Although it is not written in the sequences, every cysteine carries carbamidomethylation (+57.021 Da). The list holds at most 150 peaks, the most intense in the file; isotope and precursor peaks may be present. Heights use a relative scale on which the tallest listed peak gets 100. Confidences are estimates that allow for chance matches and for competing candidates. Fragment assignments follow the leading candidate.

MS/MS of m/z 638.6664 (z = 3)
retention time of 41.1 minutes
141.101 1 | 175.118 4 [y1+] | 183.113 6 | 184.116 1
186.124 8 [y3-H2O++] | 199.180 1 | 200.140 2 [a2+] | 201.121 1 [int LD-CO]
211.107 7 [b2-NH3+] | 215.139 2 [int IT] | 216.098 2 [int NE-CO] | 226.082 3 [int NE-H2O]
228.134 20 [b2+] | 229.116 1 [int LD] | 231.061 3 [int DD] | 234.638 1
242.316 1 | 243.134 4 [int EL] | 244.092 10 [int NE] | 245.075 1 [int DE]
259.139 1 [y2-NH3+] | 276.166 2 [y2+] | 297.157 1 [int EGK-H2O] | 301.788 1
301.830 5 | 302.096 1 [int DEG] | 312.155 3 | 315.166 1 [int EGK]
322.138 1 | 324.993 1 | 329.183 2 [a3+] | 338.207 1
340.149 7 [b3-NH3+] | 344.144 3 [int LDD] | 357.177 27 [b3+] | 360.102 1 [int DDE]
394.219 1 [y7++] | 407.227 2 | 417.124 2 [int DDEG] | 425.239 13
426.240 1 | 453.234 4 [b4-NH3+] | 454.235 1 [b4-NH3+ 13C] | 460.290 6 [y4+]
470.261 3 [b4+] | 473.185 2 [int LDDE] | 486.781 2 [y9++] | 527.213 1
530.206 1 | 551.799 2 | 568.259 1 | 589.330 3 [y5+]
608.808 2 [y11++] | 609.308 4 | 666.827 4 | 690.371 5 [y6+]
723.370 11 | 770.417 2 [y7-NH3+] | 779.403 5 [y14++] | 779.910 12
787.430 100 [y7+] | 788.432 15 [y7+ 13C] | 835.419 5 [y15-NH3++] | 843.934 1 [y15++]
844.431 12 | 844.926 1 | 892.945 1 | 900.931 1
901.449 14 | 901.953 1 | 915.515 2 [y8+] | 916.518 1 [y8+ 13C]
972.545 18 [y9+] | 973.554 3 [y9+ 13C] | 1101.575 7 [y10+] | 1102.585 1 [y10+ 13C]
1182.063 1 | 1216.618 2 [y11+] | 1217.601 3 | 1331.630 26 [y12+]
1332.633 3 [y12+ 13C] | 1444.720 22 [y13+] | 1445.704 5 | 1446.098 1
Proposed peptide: INELLDDEGKPTEAITR [confident]
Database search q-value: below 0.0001; Taxon: Sordaria macrospora

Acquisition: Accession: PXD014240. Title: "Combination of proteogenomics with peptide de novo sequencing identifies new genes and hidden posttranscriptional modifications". Sample species: Sordaria macrospora. Sample conditions: strain: R19027 (wild type); genotype: wild type; genome: PRJNA391581; material: mycelium; time: 7 days; medium: BMM liquid medium; method: trypsin digestion, pH 8. Digestion protease: trypsin.